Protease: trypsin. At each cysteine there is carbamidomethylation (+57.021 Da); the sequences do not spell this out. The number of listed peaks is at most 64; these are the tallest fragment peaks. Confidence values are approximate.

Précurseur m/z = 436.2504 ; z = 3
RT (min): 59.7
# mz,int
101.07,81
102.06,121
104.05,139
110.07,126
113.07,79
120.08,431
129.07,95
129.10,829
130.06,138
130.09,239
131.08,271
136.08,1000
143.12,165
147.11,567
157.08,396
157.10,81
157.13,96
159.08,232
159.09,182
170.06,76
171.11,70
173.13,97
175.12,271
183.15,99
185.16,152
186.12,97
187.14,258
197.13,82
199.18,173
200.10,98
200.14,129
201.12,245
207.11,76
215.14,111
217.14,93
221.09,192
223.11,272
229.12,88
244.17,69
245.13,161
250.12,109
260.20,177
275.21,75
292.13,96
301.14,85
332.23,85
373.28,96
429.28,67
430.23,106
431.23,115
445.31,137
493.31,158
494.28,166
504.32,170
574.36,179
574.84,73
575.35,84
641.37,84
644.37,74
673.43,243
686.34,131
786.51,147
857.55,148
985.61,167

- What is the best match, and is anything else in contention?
  ASYGAALVELGKK
Assignment confidence: 99%
Also possible: none close

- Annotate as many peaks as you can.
  imm. Y (136.08), y1-18 (129.10), y1 (147.11), a2 (131.08), y6 (673.43), y1-17 (130.09), b2 (159.08), y5 (574.36), y10 (985.61), y10(2+) (493.31), y8 (857.55), y7 (786.51), y4 (445.31), imm. E (102.06), int(GAA) (200.10), int(YGA) (292.13), y3 (332.23), y2 (275.21), y11(2+) (574.84), y8(2+) (429.28)

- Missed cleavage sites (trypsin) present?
  Missed after K12; count 1.

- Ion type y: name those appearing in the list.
  y1, y2, y3, y4, y5, y6, y7, y8, y10 and y11.

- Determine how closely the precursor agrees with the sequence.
  Taking 436.2504 as the calculated m/z, the error equals +0.1 ppm.